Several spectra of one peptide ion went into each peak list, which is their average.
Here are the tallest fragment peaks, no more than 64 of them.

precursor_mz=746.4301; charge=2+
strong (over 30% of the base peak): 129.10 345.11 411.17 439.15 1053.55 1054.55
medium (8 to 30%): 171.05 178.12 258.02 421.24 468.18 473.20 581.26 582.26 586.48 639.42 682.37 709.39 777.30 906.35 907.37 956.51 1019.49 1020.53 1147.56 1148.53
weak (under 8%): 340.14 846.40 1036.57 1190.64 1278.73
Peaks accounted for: y1-H2O = 129.10; y3 = 345.11; a4 = 411.17; b4-H2O = 421.24; b4 = 439.15; y4 = 473.20; y5 = 586.48; y11^2 = 639.42; b7 = 777.30; b8 = 906.35; b8 13C = 907.37; y8 = 956.51; b9 = 1019.49; b9 13C = 1020.53; y9-NH3 = 1036.57; y9 = 1053.55; y9 13C = 1054.55; b10 = 1147.56; b10 13C = 1148.53; y10 = 1190.64
Candidate sequences:
#1 ITSHPLQELKPTK 99%
Mods: none | Theoretical neutral mass: 1490.8457 Da | Share of listed intensity explained: 79% | Order not fixed by the main ion series: I1-T2, L6-Q7, P11-K13

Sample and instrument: The sample material stems from Zea mays. The method of fragmentation was HCD. Expect fragment mass errors of up to 0.5 m/z.